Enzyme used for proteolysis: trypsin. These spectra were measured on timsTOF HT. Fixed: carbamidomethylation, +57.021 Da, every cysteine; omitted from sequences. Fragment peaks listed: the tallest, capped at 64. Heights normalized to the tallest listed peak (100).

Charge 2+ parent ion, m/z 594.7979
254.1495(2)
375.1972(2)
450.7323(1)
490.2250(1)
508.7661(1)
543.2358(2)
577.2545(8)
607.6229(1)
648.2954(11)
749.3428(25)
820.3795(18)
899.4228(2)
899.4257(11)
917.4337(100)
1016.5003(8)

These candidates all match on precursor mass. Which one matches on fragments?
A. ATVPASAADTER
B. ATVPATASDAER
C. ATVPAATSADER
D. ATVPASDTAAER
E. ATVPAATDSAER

(B)

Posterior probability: 0.99
Explained peaks: {"y3": 375.1972, "y4": 490.2250, "y5": 577.2545, "y6": 648.2954, "y7": 749.3428, "y8": 820.3795, "y9": 917.4337, "y10": 1016.5003, "y9-H2O": 899.4228, "b3-H2O": 254.1495}